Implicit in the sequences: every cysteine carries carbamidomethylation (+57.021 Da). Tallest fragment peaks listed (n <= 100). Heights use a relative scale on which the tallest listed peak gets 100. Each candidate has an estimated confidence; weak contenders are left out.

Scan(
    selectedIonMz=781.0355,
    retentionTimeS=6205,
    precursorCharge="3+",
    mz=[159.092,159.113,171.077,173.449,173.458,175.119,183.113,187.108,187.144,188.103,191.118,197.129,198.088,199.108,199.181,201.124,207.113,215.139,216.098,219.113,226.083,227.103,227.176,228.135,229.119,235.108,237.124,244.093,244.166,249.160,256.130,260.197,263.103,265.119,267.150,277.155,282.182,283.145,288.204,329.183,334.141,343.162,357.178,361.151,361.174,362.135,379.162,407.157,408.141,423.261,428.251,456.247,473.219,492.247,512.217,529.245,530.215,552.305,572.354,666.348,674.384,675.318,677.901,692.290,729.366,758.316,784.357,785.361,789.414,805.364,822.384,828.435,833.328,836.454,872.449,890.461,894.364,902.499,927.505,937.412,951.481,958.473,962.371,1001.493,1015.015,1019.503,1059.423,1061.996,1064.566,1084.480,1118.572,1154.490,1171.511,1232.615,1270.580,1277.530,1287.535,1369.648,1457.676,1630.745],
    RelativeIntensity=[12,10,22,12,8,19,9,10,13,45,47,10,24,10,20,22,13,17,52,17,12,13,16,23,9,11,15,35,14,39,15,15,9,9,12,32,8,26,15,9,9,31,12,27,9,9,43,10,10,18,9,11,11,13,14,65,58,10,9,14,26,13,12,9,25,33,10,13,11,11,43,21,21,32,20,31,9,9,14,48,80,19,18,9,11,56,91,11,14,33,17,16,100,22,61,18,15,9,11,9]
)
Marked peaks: 260.197 (y2), 423.261 (y3), 552.305 (y4), 666.348 (y5), 836.454 (y7), 951.481 (y8), 1064.566 (y9), 1061.996 (y17²⁺), 219.113 (b2), 1277.530 (b10), 191.118 (a2), 159.092 (Imm-W)
Top candidate: FAPEMREDWDIDGLNEYLK (confidence 0.90)
Chemical formula: C105H153N25O34S; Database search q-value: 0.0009; Protein's organism: Fusobacterium nucleatum; Order taken from the database: F1-A2, P3-D10, G13-L14, L18-K19

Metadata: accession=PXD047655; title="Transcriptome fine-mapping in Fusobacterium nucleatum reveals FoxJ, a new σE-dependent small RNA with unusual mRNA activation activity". The sample analysed here came from Fusobacterium nucleatum subsp. nucleatum ATCC 23726. Experimental condition: strain: ATCC 23726; material: cells; genome: NZ_CP028109.1. Digest: trypsin. Instrument used: Orbitrap Fusion. Fragmentation used: HCD.